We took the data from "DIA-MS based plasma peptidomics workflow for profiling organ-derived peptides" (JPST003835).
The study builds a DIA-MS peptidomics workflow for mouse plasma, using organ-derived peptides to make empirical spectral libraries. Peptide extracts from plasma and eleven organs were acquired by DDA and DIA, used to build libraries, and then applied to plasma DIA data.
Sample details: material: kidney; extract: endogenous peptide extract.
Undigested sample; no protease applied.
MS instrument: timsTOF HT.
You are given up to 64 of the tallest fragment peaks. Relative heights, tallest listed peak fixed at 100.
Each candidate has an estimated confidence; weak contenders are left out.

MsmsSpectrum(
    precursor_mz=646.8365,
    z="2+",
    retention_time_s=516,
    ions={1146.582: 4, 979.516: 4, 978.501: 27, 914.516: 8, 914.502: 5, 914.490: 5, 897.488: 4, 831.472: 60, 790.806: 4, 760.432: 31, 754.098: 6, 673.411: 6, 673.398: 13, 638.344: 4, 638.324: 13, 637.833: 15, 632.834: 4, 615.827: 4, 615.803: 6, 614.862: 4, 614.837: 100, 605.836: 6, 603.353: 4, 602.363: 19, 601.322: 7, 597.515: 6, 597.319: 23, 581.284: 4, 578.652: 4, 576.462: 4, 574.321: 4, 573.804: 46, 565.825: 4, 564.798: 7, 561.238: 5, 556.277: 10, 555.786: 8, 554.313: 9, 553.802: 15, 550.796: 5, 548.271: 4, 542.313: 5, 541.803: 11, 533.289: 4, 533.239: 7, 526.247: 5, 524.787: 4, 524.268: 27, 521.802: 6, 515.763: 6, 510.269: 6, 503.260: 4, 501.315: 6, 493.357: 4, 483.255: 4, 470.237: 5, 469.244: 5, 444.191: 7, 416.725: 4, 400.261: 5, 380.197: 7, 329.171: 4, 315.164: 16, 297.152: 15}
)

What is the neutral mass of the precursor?
M = (m/z − 1.00728) × 2 = 1291.658 Da.

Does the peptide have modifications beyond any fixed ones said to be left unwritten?
Yes; acetylation on the N-terminus and oxidation on M4.

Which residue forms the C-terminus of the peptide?
Q, that is, glutamine.

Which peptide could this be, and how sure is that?
1. (+42.01)-GSKM(+15.99)ASATRVVQ [0.99]

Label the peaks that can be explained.
297.152  b_3-H2O
315.164  b_3
444.191  b_4-H2O
469.244  b_5-CH4SO
501.315  y_4
521.802  y_10-CH4SO(2+)
524.268  b_10(2+)
533.239  b_5
553.802  y_10(2+)
564.798  b_11-H2O(2+)
573.804  b_11(2+)
597.319  y_11(2+)
602.363  y_5
614.837  precursor-CH4SO(2+)
637.833  precursor-H2O(2+)
638.324  precursor-NH3(2+)
673.398  y_6
760.432  y_7
831.472  y_8
914.502  y_9-CH4SO
978.501  y_9
1146.582  b_11

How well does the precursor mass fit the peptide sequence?
+2.3 ppm, based on a calculated m/z of 646.8350.

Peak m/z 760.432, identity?
You are looking at y_7 at m/z 760.432, which corresponds to the last 7 residues (SATRVVQ), charge 1+.

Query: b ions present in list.
b3, b5, b10 and b11.

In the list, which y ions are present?
y4, y5, y6, y7, y8, y9, y10 and y11.